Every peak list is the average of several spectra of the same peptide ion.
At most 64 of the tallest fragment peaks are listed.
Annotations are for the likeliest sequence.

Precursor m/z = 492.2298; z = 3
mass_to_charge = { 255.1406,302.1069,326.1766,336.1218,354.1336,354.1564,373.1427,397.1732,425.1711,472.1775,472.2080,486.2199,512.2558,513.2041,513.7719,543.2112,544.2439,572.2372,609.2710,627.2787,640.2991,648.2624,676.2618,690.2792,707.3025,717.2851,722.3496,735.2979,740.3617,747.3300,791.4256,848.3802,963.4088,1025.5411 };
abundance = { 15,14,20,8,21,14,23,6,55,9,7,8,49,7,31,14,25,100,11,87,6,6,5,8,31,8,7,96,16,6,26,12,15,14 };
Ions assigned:
255.1406: y2+
302.1069: internal DW
326.1766: y3+
336.1218: b3-H2O+
354.1336: b3+
373.1427: internal DWA
397.1732: a4+
425.1711: b4+
472.2080: internal DWAV
486.2199: parent-H2O+++
512.2558: y4+
544.2439: a5+
572.2372: b5+
609.2710: y5-H2O+
627.2787: y5+
707.3025: a6+
717.2851: b6-H2O+
722.3496: y6-H2O+
735.2979: b6+
740.3617: y6+
848.3802: b7+
963.4088: b8+
Call: SEHAFYLDWAVH [confident, 99%]
Mods: none
Calculated monoisotopic mass: 1473.6677 Da
Share of listed intensity explained: 81%
Cleavages seen: 8 of 11

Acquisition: The sample was taken from Zea mays. How were the ions fragmented? By CID.